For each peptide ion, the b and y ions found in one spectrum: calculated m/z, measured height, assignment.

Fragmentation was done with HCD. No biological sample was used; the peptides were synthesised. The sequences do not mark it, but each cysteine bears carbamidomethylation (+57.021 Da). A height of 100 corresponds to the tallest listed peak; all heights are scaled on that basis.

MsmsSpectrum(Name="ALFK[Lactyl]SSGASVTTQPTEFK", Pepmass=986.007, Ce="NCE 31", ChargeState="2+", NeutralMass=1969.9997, mz_values=[147.113, 185.128, 294.181, 332.197, 423.224, 461.237, 524.271, 532.313, 611.819, 619.345, 621.324, 706.377, 724.375, 749.383, 763.398, 834.436, 850.430, 921.468, 951.478, 1050.547, 1121.584, 1137.579, 1208.616, 1265.637, 1352.669, 1439.701, 1639.817], intensity_values=[16, 38, 30, 25, 19, 4, 13, 14, 2, 7, 100, 4, 1, 8, 1, 14, 6, 1, 19, 4, 4, 26, 6, 8, 6, 21, 1], annotation=["y1+", "b2+", "y2+", "b3+", "y3+", "b9++", "y4+", "b4+", "b12++", "b5+", "y5+", "b6+", "b14++", "y6+", "b7+", "b8+", "y7+", "b9+", "y8+", "y9+", "b11+", "y10+", "y11+", "y12+", "y13+", "y14+", "y15+"])

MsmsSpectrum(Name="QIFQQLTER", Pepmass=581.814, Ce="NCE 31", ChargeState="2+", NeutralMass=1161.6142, mz_values=[175.119, 242.150, 387.709, 389.218, 405.209, 461.243, 517.277, 518.293, 646.352, 774.410, 859.467, 921.479, 1034.563], intensity_values=[100, 44, 7, 36, 17, 6, 31, 55, 62, 61, 1, 91, 14], annotation=["y1+", "b2+", "y6++", "b3+", "y3+", "y7++", "b4+", "y4+", "y5+", "y6+", "b7+", "y7+", "y8+"])

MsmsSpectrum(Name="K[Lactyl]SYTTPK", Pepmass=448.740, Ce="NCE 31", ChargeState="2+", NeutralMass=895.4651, mz_values=[147.113, 244.166, 288.155, 305.166, 327.161, 345.213, 375.687, 446.261, 451.219, 552.266, 609.324, 653.314, 696.356], intensity_values=[22, 100, 22, 1, 1, 18, 1, 14, 13, 4, 57, 4, 80], annotation=["y1+", "y2+", "b2+", "y5++", "b5++", "y3+", "b6++", "y4+", "b3+", "b4+", "y5+", "b5+", "y6+"])

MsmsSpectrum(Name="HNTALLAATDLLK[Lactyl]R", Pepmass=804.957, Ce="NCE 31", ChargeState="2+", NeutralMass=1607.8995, mz_values=[175.119, 252.109, 353.157, 375.235, 424.194, 488.319, 537.278, 561.301, 601.403, 650.362, 716.430, 721.399, 792.436, 817.478, 888.515, 893.484, 959.552, 1008.511, 1072.636, 1185.720, 1234.679, 1256.757, 1357.805, 1434.795, 1471.848], intensity_values=[87, 100, 27, 14, 36, 4, 27, 6, 24, 18, 1, 1, 1, 21, 42, 13, 70, 4, 33, 14, 1, 47, 63, 4, 15], annotation=["y1+", "b2+", "b3+", "y2+", "b4+", "y3+", "b5+", "b11++", "y4+", "b6+", "y5+", "b7+", "b8+", "y6+", "y7+", "b9+", "y8+", "b10+", "y9+", "y10+", "b12+", "y11+", "y12+", "b13+", "y13+"])

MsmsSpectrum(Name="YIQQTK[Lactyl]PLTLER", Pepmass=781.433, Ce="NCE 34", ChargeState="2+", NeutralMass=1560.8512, mz_values=[175.119, 277.155, 304.162, 364.719, 405.213, 417.246, 464.777, 518.293, 533.272, 631.377, 643.359, 728.430, 834.436, 928.546, 1029.594, 1157.652, 1285.711], intensity_values=[21, 12, 7, 2, 11, 7, 1, 11, 2, 3, 1, 100, 1, 28, 48, 33, 23], annotation=["y1+", "b2+", "y2+", "y6++", "b3+", "y3+", "y7++", "y4+", "b4+", "y5+", "y10++", "y6+", "b6+", "y7+", "y8+", "y9+", "y10+"])

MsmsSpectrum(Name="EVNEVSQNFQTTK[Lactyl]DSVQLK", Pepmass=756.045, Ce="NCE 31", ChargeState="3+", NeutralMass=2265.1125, mz_values=[147.113, 229.118, 244.166, 260.197, 343.161, 388.255, 445.253, 472.204, 487.324, 495.777, 546.301, 571.272, 574.356, 610.330, 658.304, 683.864, 689.383, 740.886, 786.363, 889.499, 890.405, 897.965, 900.406, 962.487, 990.547, 1047.474, 1060.511, 1091.594, 1175.533, 1219.653, 1276.580, 1366.721, 1480.764], intensity_values=[61, 66, 4, 50, 69, 47, 14, 69, 27, 14, 6, 39, 49, 5, 23, 4, 80, 3, 13, 87, 5, 2, 23, 16, 76, 6, 2, 100, 1, 40, 3, 9, 2], annotation=["y1+", "b2+", "y4++", "y2+", "b3+", "y3+", "y7++", "b4+", "y4+", "y8++", "y9++", "b5+", "y5+", "y10++", "b6+", "y11++", "y6+", "y12++", "b7+", "y7+", "b15++", "y15++", "b8+", "y16++", "y8+", "b9+", "b18++", "y9+", "b10+", "y10+", "b11+", "y11+", "y12+"])

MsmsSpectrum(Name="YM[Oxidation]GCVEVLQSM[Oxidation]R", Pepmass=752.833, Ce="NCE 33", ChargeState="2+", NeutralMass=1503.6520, mz_values=[175.119, 311.106, 368.127, 409.186, 537.245, 650.329, 749.397, 878.440, 977.508, 1194.561], intensity_values=[46, 87, 42, 43, 53, 78, 49, 100, 45, 18], annotation=["y1+", "b2+", "b3+", "y3+", "y4+", "y5+", "y6+", "y7+", "y8+", "y10+"])